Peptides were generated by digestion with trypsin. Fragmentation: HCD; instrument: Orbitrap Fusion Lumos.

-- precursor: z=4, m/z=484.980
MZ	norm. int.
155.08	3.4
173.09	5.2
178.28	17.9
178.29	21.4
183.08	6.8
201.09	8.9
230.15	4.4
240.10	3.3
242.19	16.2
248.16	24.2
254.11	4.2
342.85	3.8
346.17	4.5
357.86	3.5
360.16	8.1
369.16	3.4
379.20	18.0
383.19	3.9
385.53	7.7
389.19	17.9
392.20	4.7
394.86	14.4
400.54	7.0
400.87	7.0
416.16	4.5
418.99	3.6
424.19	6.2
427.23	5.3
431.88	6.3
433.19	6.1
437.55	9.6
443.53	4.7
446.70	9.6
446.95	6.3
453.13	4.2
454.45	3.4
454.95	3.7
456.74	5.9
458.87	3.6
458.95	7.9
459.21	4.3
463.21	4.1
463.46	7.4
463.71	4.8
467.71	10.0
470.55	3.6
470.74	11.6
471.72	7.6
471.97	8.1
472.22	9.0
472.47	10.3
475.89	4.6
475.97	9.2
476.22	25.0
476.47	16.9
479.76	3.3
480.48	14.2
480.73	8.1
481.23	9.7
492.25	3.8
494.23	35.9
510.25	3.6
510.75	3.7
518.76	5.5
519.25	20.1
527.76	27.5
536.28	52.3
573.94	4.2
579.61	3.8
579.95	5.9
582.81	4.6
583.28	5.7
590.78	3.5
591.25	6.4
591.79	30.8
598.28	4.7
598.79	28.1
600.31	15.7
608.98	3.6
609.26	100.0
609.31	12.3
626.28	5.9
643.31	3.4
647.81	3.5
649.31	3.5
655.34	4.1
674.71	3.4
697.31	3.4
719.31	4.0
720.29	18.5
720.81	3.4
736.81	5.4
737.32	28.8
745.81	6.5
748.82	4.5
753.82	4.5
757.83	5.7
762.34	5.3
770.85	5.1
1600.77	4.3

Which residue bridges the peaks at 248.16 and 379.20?
Taking the difference yields 131.04, in agreement with methionine (M), residue mass 131.04.

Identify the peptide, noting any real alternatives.
EAAEKDKVSNQQDDMTK
Est. probability: 99%

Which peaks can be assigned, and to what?
a2 173.09, b2-H2O 183.08, b2 201.09, y2-H2O 230.15, y2 248.16, b3-H2O 254.11, y6-H2O++ 360.16, y6++ 369.16, y3 379.20, y7-H2O++ 424.19, b8-H2O++ 427.23, y11+++ 431.88, y7++ 433.19, b9-H2O++ 470.74, y4-H2O 476.22, precursor-H2O++++ 480.48, precursor-NH3++++ 480.73, y4 494.23, b10-H2O++ 527.76, y15+++ 579.61, y15+++ M+1 579.95, y5-H2O 591.25, b11-H2O++ 591.79, y5 609.26, b6-H2O 626.28, y6-H2O 719.31, y6-NH3 720.29, y6 737.32, b14-H2O++ 770.85

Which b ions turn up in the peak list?
b2.